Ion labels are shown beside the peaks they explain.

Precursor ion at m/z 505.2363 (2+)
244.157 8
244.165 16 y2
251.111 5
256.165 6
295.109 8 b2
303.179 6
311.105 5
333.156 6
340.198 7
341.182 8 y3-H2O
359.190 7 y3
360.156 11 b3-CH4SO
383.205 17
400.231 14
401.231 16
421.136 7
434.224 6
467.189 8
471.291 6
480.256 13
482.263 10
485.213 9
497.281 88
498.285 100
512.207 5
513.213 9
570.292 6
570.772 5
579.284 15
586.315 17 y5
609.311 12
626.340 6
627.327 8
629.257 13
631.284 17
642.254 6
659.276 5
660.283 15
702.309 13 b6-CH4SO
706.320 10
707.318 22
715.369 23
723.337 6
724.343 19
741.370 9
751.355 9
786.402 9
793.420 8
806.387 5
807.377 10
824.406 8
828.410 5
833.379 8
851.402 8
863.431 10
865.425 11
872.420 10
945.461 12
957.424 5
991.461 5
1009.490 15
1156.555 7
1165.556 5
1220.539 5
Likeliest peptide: M(ox)FEINDPK
Assignment confidence: good, 90%
Could also be: nothing close
Formula: C44H68N10O15S; Precursor error: -0.6 ppm; Source protein: Mitochondrial import inner membrane translocase subunit tim16 (pam16, Q9C1W5); Location: 83-90; Organism: Schizosaccharomyces pombe

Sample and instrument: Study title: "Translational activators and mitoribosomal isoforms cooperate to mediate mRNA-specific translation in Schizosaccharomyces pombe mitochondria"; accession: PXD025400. Material from Schizosaccharomyces pombe 927 was analysed. Conditions of this sample: material: mitochondria; extract: anti-cMyc immunoprecipitate. Digestion was done with trypsin. Measured on timsTOF Pro.